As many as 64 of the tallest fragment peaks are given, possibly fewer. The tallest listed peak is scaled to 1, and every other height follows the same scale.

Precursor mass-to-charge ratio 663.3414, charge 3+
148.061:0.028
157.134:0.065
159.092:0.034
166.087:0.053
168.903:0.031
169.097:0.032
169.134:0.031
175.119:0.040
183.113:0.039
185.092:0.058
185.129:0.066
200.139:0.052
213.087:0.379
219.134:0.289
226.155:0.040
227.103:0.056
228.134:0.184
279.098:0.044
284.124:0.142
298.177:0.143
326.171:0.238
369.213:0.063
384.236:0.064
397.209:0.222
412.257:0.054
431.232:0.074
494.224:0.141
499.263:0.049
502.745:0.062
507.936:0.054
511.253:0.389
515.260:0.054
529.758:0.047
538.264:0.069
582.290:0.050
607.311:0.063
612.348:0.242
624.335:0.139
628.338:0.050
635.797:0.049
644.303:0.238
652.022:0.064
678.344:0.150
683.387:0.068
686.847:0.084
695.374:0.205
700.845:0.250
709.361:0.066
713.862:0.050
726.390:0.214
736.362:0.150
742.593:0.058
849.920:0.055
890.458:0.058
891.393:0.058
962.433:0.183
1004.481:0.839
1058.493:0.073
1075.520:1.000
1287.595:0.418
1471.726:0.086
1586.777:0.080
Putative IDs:
- INRLDNYDAPDIANIAIS [99%]
Share of listed intensity explained: 75% | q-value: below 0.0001
Annotated peaks:
148.061:0.028 n/a
157.134:0.065 int. IA-CO
159.092:0.034 n/a
166.087:0.053 n/a
168.903:0.031 n/a
169.097:0.032 int. AP
169.134:0.031 n/a
175.119:0.040 n/a
183.113:0.039 n/a
185.092:0.058 int. PD-CO
185.129:0.066 int. IA
200.139:0.052 a(2)
213.087:0.379 int. PD
219.134:0.289 y(2)
226.155:0.040 n/a
227.103:0.056 n/a
228.134:0.184 b(2)
279.098:0.044 int. YD
284.124:0.142 int. DAP
298.177:0.143 n/a
326.171:0.238 int. PDI
369.213:0.063 n/a
384.236:0.064 b(3)
397.209:0.222 int. APDI
412.257:0.054 int. IANI
431.232:0.074 n/a
494.224:0.141 n/a
499.263:0.049 int. NRLD
502.745:0.062 b(8)²⁺
507.936:0.054 n/a
511.253:0.389 int. PDIAN
515.260:0.054 n/a
529.758:0.047 n/a
538.264:0.069 b(9)²⁺
582.290:0.050 n/a
607.311:0.063 n/a
612.348:0.242 b(5)
624.335:0.139 int. PDIANI
628.338:0.050 n/a
635.797:0.049 n/a
644.303:0.238 b(11)²⁺
652.022:0.064 n/a
678.344:0.150 n/a
683.387:0.068 n/a
686.847:0.084 n/a
695.374:0.205 n/a
700.845:0.250 b(12)²⁺
709.361:0.066 b(6)-NH3
713.862:0.050 n/a
726.390:0.214 b(6)
736.362:0.150 b(13)²⁺
742.593:0.058 n/a
849.920:0.055 b(15)²⁺
890.458:0.058 n/a
891.393:0.058 n/a
962.433:0.183 n/a
1004.481:0.839 b(8)
1058.493:0.073 b(9)-NH3
1075.520:1.000 b(9)
1287.595:0.418 b(11)
1471.726:0.086 b(13)
1586.777:0.080 y(15)-H2O

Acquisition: Digestion enzyme: none used. Instrument used: Q Exactive.